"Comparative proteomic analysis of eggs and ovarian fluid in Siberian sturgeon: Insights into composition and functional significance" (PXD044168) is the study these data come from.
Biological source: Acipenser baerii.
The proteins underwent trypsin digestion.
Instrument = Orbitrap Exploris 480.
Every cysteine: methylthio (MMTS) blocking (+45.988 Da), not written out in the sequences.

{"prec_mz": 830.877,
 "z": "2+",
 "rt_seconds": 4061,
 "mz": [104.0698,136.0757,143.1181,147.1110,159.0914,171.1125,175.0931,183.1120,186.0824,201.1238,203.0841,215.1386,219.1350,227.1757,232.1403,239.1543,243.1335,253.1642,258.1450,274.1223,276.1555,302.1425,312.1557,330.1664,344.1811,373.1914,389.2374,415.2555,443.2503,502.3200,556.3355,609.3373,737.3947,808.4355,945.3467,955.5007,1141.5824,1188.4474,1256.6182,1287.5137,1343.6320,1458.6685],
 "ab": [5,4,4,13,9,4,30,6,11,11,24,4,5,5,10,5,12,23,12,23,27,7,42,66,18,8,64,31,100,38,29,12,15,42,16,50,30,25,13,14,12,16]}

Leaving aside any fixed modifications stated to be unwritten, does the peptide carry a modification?
No.

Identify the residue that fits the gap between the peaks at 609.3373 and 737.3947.
The observed gap, 128.0574, agrees with the residue mass of glutamine (Q), 128.0586.

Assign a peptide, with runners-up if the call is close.
* AMDSDWFAQTYIGR 99%

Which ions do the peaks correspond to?
232.1403 (y2), 609.3373 (y5), 737.3947 (y6), 808.4355 (y7), 955.5007 (y8), 1141.5824 (y9), 1256.6182 (y10), 1343.6320 (y11), 1458.6685 (y12), 203.0841 (b2), 175.0931 (a2), 136.0757 (immonium Y), 159.0914 (immonium W)
Another precursor seems to contribute: AMAVVGWGDECQGYK [z=2] - 274.1223 (b3), 373.1914 (b4), 945.3467 (y8), 1188.4474 (y10), 1287.5137 (y11)